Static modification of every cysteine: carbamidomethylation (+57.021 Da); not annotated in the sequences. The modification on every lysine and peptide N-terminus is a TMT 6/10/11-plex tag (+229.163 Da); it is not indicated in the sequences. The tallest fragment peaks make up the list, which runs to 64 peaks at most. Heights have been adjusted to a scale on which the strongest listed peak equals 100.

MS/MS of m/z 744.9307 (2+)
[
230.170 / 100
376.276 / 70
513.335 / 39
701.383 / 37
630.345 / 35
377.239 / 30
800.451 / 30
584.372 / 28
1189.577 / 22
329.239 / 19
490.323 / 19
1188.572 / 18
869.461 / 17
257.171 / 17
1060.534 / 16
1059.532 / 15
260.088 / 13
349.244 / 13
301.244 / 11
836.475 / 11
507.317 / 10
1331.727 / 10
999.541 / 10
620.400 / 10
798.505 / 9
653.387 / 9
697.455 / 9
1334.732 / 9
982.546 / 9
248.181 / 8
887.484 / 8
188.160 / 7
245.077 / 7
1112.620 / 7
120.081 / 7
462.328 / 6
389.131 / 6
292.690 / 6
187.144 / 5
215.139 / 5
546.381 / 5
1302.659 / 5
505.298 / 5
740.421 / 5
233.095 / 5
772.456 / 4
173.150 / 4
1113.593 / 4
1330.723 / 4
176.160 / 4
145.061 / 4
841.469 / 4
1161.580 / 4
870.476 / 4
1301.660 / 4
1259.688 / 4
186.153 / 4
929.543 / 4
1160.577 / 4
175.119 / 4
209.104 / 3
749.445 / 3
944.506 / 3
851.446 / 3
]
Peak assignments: 376.28: y1 +K, 507.32: y2 +M, 620.40: y3 +L, 749.45: y4 +E, 836.48: y5 +S, 999.54: y6 +Y, 1112.62: y7 +L, 377.24: b1 +F, 490.32: b2 +L, 653.39: b3 +Y, 740.42: b4 +S, 869.46: b5 +E, 982.55: b6 +L, 1113.59: b7 +M, 851.45: b5-H2O, 349.24: a1, 462.33: a2, 841.47: a5, 120.08: imm(F), 230.17: tag ion
Shortlist:
1. FLYSELMK (0.99)
Modifications: only the fixed ones
Mass error: +0.3 ppm
Cleavages seen: 7 of 7
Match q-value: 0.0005
Organism: Homo sapiens
Order taken from the database: none

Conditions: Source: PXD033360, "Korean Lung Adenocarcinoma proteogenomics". Source organism: Homo sapiens. Conditions of this sample: material: lung tissue; clinical group: never-smoker lung adenocarcinoma without EGFR or ALK alteration; extract: tryptic peptides, high-pH reversed-phase fraction, global proteome; fraction: 23. The digesting enzyme was trypsin. Instrument used: Q Exactive. Fragmentation used: HCD.